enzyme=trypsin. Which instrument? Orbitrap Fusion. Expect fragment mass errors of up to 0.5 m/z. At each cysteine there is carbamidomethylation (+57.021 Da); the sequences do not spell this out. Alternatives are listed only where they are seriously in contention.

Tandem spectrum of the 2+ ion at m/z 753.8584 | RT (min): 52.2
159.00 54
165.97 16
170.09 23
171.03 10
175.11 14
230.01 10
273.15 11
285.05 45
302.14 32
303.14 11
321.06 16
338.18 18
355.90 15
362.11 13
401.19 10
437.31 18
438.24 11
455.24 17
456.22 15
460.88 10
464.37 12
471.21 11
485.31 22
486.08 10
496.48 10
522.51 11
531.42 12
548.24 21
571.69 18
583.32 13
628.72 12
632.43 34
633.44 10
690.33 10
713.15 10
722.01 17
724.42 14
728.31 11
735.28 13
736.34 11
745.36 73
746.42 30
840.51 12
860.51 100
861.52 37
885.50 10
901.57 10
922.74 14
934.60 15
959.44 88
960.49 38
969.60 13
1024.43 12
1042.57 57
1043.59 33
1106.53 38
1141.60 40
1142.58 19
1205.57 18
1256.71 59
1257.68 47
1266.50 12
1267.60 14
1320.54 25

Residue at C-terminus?
Arginine, symbol R.

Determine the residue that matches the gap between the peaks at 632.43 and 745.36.
With a residue mass of 113.08, leucine or isoleucine (L/I) matches the gap of 112.93.

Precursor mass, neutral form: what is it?
In daltons, 1505.702, from (m/z − 1.00728) × 2.

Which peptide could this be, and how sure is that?
WDVM(ox)VDLFFYR - 99%

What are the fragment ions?
y1 175.11, y2 338.18, y3 485.31, y4 632.43, y5 745.36, y6 860.51, y7 959.44, y8 1106.53, y9 1205.57, y10 1320.54, b2 302.14, b3 401.19, b4 548.24, y4 13C 633.44, y5 13C 746.42, y6 13C 861.52, y7 13C 960.49

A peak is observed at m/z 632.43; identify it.
m/z 632.43 is assigned as y4, that is, the last 4 residues (FFYR), charge 1+.

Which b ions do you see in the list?
b2, b3 and b4.

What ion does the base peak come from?
The identity of the m/z 860.51 peak is y6: the last 6 residues (DLFFYR), charge 1+.